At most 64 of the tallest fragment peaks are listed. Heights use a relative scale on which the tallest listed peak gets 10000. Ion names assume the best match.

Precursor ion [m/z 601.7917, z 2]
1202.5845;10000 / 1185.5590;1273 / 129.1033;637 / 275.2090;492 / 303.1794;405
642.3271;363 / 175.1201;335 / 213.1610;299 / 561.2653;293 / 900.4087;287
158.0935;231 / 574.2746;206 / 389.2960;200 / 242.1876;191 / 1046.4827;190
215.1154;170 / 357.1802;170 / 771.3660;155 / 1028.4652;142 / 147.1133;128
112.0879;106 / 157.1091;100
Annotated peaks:
175.1201 y1
303.1794 y3
561.2653 y5
1046.4827 y9
642.3271 b5
771.3660 b6
900.4087 b7
1028.4652 b9
157.1091 y1-H2O
158.0935 y1-NH3
215.1154 y2-NH3
1202.5845 precursor
112.0879 imm R-NH3
Top hit: RLQEDEEAGR
Estimated confidence: very strong, 99%
Mass error: +0.1 ppm | Share of listed intensity explained: 78% | Backbone bonds with an ion: 5 of 9 | Measured neutral mass: 1201.569 Da | Residues whose order the peaks leave open: L2-D5, A8-G9

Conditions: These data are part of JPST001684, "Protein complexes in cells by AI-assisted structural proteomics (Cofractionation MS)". The biological material was derived from Bacillus subtilis subsp. subtilis str. 168. Conditions of this sample: strain: 168. The peptides come from proteins digested with trypsin. The data come from Q Exactive.